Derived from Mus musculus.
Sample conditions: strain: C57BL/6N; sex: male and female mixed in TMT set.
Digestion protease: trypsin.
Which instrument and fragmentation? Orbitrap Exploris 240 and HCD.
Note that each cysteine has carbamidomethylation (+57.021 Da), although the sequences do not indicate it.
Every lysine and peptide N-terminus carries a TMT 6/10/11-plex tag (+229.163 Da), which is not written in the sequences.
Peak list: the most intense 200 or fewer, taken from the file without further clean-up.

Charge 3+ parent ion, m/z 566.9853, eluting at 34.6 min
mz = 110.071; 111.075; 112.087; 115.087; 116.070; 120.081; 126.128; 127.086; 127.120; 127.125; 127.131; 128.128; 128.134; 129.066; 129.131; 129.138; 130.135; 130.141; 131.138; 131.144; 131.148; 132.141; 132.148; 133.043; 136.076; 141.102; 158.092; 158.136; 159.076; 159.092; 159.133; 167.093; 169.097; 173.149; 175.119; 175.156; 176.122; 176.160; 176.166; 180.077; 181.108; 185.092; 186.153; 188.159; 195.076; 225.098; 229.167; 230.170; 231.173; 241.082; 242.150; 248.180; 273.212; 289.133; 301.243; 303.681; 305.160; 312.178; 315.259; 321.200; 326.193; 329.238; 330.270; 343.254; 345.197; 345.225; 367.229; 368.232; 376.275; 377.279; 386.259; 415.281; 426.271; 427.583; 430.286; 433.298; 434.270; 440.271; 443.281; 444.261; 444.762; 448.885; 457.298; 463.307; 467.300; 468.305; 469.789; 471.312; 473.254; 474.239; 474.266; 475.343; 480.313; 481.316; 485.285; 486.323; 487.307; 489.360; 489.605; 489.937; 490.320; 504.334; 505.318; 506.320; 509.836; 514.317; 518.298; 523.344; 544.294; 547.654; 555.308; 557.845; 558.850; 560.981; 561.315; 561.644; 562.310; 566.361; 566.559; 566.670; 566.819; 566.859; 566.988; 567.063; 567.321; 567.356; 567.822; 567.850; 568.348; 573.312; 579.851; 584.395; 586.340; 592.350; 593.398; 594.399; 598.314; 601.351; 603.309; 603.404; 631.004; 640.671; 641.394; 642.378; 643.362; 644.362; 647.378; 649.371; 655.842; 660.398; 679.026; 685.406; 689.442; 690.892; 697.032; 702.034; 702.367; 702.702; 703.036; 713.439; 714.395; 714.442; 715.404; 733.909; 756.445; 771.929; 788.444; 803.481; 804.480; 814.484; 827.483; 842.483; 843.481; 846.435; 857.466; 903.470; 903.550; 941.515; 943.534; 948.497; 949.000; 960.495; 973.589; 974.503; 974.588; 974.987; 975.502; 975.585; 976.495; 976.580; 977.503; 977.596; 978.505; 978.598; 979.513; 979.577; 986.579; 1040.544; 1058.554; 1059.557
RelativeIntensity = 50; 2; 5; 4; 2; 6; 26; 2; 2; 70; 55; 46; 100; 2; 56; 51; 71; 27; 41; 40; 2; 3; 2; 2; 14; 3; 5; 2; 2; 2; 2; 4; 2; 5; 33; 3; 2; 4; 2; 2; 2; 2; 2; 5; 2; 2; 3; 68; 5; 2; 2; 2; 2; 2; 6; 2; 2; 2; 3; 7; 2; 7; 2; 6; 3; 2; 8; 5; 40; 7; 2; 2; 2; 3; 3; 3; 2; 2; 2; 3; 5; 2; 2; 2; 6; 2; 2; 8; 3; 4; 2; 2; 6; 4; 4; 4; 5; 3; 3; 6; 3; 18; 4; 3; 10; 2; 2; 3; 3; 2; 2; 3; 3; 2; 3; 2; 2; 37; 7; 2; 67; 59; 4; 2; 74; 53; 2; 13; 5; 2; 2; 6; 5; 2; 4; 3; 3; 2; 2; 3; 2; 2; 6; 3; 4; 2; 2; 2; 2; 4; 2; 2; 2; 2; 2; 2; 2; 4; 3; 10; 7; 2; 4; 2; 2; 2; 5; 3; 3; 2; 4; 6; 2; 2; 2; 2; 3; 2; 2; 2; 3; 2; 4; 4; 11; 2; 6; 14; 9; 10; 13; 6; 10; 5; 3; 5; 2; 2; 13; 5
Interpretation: LQLEETDHQK (confidence 99%)
Chemical formula: C68[13C]8H125N17[15N]2O24
Mass error: -0.8 ppm
Explained intensity: 51%
Bonds covered: 9 of 9
Neutral mass: 1697.934 Da
Residues whose order the peaks leave open: none
Peak annotations: 110.07 is immonium H, 111.08 is immonium H isotope, 126.13 is reporter ion, 127.12 is reporter ion, 127.13 is reporter ion, 127.13 is reporter ion, 128.13 is reporter ion, 128.13 is reporter ion, 129.13 is reporter ion, 129.14 is reporter ion, 130.14 is reporter ion, 130.14 is reporter ion, 131.14 is reporter ion, 131.14 is reporter ion, 131.15 is reporter ion, 132.14 is reporter ion isotope, 132.15 is reporter ion isotope, 230.17 is tag ion, 231.17 is tag ion isotope, 315.26 is a1, 321.20 is y3++, 343.25 is b1, 376.28 is y1, 377.28 is y1 isotope, 471.31 is b2, 486.32 is y2-H2O, 487.31 is y2-NH3, 504.33 is y2, 560.98 is precursor-H2O+++, 561.32 is precursor-NH3+++, 561.64 is precursor-NH3+++ isotope, 566.99 is precursor+++, 584.40 is b3, 598.31 is b8++, 641.39 is y3, 713.44 is b4, 714.44 is b4 isotope, 814.48 is a5, 842.48 is b5, 843.48 is b5 isotope, 857.47 is y5, 943.53 is b6, 1040.54 is b7-H2O, 1058.55 is b7, 1059.56 is b7 isotope